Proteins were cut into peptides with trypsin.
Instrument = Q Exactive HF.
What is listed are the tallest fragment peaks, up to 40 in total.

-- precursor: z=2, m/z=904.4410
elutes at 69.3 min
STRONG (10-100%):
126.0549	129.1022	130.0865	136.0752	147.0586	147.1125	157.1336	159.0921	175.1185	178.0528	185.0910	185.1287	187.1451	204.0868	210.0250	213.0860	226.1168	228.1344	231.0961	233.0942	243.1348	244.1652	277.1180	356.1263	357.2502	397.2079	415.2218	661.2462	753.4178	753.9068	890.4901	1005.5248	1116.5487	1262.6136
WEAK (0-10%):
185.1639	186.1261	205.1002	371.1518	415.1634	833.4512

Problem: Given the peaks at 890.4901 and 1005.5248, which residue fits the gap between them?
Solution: The gap comes to 115.0347. The residue that fits is aspartate (D), residue mass 115.0269.

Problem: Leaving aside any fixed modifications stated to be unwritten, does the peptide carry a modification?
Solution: No, none.

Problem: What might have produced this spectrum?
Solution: {"AIETMEQDGTFEVLPK": "99%"}

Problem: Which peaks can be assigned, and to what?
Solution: 147.1125 y1+, 244.1652 y2+, 357.2502 y3+, 890.4901 y8+, 1005.5248 y9+, 1262.6136 y11+, 185.1287 b2+, 415.2218 b4+, 129.1022 y1-H2O+, 130.0865 y1-NH3+, 1116.5487 y10-NH3+, 397.2079 b4-H2O+, 157.1336 a2+, 205.1002 internal TM-CO, 213.0860 internal ET-H2O, 231.0961 internal ET, 233.0942 internal TM, 243.1348 internal IE, 277.1180 internal FE

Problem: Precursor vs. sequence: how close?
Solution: A theoretical m/z of 904.4428 puts the error at -1.9 ppm.

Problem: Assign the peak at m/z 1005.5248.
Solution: The ion at m/z 1005.5248 is y9+, corresponding to the last 9 residues (DGTFEVLPK), charge 1+.

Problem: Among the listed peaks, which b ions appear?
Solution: b2 and b4.